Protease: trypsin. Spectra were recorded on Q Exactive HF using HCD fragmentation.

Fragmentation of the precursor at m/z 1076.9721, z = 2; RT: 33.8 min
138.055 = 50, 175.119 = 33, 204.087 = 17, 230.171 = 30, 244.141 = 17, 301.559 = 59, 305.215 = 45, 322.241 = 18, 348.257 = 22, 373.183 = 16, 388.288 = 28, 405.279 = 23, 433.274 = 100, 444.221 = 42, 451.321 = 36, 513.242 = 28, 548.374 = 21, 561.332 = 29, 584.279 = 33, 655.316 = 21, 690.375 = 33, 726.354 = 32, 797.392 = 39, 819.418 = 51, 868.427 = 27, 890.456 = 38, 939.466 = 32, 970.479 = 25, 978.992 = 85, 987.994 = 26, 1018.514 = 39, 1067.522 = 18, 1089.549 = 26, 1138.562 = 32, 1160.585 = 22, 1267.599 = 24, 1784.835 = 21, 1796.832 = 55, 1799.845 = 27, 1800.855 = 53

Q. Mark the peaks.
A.
ion	m/z
y1	175.12
y2-H3PO4	244.14
intact tag	305.22
y3-H3PO4	373.18
a1	405.28
b1	433.27
y4-H3PO4	444.22
b2	561.33
b3	690.38
b4	819.42
b5	890.46
b6	1018.51
b7	1089.55
b8	1160.59

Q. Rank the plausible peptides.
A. {"(+304.21)-QQEEAQAAAAAAS(+79.97)AES(+79.97)R": 0.99}